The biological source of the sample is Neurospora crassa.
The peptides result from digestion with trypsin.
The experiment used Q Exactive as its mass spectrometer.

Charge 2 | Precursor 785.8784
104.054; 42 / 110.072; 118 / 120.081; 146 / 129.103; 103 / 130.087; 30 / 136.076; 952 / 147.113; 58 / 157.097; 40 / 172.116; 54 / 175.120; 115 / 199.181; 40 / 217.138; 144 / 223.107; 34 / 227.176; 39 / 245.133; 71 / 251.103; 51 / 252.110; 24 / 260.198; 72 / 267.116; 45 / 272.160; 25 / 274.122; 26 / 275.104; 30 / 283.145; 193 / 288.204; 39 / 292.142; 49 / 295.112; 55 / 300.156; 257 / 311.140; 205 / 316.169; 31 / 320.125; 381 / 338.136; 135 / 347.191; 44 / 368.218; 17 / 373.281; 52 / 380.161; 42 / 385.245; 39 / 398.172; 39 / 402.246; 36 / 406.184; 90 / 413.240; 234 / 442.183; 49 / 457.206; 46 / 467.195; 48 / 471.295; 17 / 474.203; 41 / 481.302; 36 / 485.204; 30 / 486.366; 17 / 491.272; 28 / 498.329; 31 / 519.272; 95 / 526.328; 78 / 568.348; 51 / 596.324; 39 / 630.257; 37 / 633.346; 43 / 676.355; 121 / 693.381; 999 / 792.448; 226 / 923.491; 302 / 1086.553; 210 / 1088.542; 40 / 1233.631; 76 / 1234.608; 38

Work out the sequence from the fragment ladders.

Converting the precursor at m/z 785.8784 (2+) to neutral mass gives 1569.742 Da.

The y ladder begins at 19.018 (water plus a proton) and is read from the C-terminus:
y1 175.120: +156.102 = R
y2 288.204: +113.084 = L/I
y3 402.246: +114.042 = N
y5 596.324: +194.078 = tentatively G + H, order unknown
y6 693.381: +97.057 = P
y7 792.448: +99.067 = V
y8 923.491: +131.043 = M
y9 1086.553: +163.062 = Y
y10 1233.631: +147.078 = F
Final y -> MH+: 337.12 = a gap that this step does not resolve

Reading from the N-terminal end, the b series starts at a proton (1.007):
b? 338.136: +337.129 = a gap that this step does not resolve
b? 485.204: +147.068 = F

What the steps support is <gap 337.129>FYMVP<gap 194.078>NLR; they leave the rest open. L = Leu or Ile.

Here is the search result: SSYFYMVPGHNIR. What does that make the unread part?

SSY weighs 337.127, for the gap of 337.129.
GH weighs 194.080, for the gap of 194.078.
Whole peptide: calculated 1569.740 Da, measured 1569.742.

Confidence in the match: very high
Peaks accounted for:
* 104.054 = imm(M)
* 110.072 = imm(H)
* 120.081 = imm(F)
* 136.076 = imm(Y)
* 175.120 = y1
* 223.107 = int(SY-CO)
* 251.103 = int(SY)
* 252.110 = int(HN)
* 267.116 = int(YM-CO)
* 283.145 = int(YF-CO)
* 288.204 = y2
* 292.142 = int(PGH)
* 295.112 = int(YM)
* 311.140 = int(YF)
* 320.125 = b3-H2O
* 338.136 = b3
* 347.191 = y6++
* 380.161 = int(SYF-H2O)
* 398.172 = int(SYF)
* 402.246 = y3
* 406.184 = int(PGHN)
* 442.183 = int(FYM)
* 457.206 = a4
* 467.195 = b4-H2O
* 474.203 = int(YFY)
* 485.204 = b4
* 519.272 = int(PGHNI)
* 596.324 = y5
* 630.257 = b5-H2O
* 676.355 = y6-NH3
* 693.381 = y6
* 792.448 = y7
* 923.491 = y8
* 1086.553 = y9
* 1233.631 = y10